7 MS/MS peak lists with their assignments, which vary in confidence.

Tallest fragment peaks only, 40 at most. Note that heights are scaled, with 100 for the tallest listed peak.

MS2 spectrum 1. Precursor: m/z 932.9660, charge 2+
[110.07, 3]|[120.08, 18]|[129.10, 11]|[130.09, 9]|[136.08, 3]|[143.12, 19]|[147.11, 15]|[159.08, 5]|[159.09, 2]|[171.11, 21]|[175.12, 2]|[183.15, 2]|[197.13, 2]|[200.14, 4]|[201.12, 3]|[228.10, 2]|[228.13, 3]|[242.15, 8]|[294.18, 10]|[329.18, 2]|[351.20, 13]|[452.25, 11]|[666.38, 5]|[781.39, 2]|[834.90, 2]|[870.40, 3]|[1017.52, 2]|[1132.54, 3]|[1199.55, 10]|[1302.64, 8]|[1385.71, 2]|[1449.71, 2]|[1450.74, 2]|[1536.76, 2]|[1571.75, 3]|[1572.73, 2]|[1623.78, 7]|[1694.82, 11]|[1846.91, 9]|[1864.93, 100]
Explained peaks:
- Imm-F, 120.08
- y1-H2O, 129.10
- y1-NH3, 130.09
- a2, 143.12
- y1, 147.11
- internal AS, 159.08
- b2, 171.11
- b3, 242.15
- y2, 294.18
- b4, 329.18
- y3, 351.20
- y4, 452.25
- y6, 666.38
- y9, 1017.52
- y10, 1132.54
- b12, 1199.55
- y12, 1302.64
- y13, 1449.71
- y14, 1536.76
- b16, 1571.75
- y15, 1623.78
- y16, 1694.82
- precursor, 1864.93
Putative peptide: AVASSFGLDTIDTLTGFK + a sodium ion in place of a proton (+21.982 Da) (site open)
ID confidence: 0.90
Measured neutral mass: 1863.917 Da

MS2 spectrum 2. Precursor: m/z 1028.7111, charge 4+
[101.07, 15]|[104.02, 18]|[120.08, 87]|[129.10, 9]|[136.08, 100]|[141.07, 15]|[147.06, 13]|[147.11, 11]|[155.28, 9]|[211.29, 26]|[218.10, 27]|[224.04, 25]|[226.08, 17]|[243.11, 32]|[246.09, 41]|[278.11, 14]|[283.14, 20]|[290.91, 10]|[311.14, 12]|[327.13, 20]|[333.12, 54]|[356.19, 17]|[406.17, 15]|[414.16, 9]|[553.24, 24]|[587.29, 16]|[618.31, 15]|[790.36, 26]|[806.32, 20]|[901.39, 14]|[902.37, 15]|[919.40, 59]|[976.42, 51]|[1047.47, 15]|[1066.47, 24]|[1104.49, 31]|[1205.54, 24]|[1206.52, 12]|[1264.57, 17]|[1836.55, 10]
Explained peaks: no assignments
Putative peptide: no confident match
Measured neutral mass: 4110.815 Da

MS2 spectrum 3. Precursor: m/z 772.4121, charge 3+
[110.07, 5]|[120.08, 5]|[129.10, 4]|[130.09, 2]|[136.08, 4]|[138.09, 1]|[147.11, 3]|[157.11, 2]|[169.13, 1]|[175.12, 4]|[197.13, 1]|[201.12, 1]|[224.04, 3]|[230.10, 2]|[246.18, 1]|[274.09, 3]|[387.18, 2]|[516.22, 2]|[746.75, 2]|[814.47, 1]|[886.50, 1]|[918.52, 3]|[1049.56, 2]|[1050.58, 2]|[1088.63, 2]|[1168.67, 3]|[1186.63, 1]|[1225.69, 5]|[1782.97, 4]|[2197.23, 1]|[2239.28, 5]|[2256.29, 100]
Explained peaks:
- Imm-H, 110.07
- y1-H2O, 129.10
- y1-NH3, 130.09
- Imm-Y, 136.08
- y1, 147.11
- y2, 246.18
- y8, 886.50
- y9, 1049.56
- y10, 1186.63
- y16, 1782.97
Putative peptide: HH[Oxidation]IEPVVTISHYEMPLGLVK
ID confidence: 0.20
Other possibilities: H[Oxidation]HIEPVVTISHYEMPLGLVK (0.20)
Measured neutral mass: 2314.214 Da

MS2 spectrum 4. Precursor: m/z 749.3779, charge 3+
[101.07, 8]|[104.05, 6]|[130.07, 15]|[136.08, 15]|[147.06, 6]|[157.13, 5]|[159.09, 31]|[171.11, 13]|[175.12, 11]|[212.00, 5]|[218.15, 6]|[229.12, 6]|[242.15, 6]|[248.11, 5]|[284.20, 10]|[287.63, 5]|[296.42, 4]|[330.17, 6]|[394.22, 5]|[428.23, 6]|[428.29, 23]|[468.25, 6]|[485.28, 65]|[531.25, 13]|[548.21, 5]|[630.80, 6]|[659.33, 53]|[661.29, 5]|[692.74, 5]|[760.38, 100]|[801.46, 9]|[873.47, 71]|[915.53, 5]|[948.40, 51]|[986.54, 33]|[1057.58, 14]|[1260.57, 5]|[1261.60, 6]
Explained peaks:
- Imm-Q, 101.07
- Imm-M, 104.05
- y1, 175.12
- internal DL, 229.12
- internal LQ, 242.15
- y5^2, 330.17
- y7-H2O^2, 428.23
- y4-NH3, 468.25
- y4, 485.28
- b5, 548.21
- y5, 659.33
- b6, 661.29
- y6, 760.38
- y7, 873.47
- b9, 948.40
- y8, 986.54
- y9, 1057.58
- b12, 1260.57
Putative peptide: MN[+0.9840]SVDLTADLQALLTC[+71.0371]PNVR
ID confidence: 0.85
Measured neutral mass: 2245.112 Da

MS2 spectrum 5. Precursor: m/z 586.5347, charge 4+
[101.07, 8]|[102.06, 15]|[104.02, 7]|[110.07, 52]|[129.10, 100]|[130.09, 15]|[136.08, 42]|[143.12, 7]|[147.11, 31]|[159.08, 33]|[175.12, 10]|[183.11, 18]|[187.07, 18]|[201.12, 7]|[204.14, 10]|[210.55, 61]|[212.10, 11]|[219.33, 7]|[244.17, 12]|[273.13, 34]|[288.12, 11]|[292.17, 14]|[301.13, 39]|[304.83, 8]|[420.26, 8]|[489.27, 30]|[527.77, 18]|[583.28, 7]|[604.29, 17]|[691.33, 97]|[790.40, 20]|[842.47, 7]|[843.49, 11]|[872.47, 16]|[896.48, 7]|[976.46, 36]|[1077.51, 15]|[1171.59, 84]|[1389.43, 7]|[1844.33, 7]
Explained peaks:
- Imm-Q, 101.07
- Imm-E, 102.06
- y1-H2O, 129.10
- y1-NH3, 130.09
- Imm-Y, 136.08
- y1, 147.11
- internal TGE, 288.12
- b2, 292.17
- b3, 420.26
- y4, 489.27
- b9^2, 583.28
- y5, 604.29
- y6, 691.33
- y7, 790.40
- y9, 976.46
- y10, 1077.51
Putative peptide: KYKPNMTC[+71.0371]QVTGEVSDDNLK with an M+2 precursor
ID confidence: 0.90
Measured neutral mass: 2342.110 Da (M+2 peak)

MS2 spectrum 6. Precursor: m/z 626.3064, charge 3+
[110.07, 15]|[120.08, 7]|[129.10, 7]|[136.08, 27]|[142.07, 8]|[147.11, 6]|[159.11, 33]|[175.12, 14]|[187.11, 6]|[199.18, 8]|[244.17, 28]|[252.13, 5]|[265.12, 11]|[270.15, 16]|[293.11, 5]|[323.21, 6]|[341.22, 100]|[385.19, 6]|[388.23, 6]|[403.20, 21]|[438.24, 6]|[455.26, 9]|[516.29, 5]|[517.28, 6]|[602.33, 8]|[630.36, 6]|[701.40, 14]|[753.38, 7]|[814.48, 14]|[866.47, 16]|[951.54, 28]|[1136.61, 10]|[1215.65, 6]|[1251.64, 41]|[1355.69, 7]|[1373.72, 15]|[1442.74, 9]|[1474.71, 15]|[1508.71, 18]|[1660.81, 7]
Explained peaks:
- Imm-H, 110.07
- Imm-Y, 136.08
- y1, 175.12
- a2, 265.12
- b2, 293.11
- y4, 403.20
- y5, 516.29
- y12, 1355.69
Putative peptide: YEIDMHTEVEIIGGNR with an M+1 precursor
ID confidence: 0.70
Measured neutral mass: 1875.897 Da (M+1 peak)

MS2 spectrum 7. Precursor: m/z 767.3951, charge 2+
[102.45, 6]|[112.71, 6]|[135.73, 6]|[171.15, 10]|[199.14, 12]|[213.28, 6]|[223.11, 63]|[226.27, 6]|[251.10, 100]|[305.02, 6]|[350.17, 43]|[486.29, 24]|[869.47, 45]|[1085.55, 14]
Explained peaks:
- internal VV-CO, 171.15
- internal VV, 199.14
- a2, 223.11
- b2, 251.10
- b3, 350.17
- y4, 486.29
- y8, 869.47
- y10, 1085.55
Putative peptide: SYVVTDPANTPLEK
ID confidence: 0.90
Explained intensity: 90% | Measured neutral mass: 1532.776 Da

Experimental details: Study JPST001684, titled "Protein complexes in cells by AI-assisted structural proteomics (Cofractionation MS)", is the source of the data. Species of origin: Bacillus subtilis subsp. subtilis str. 168. For digestion, trypsin was used. Instrument = Q Exactive.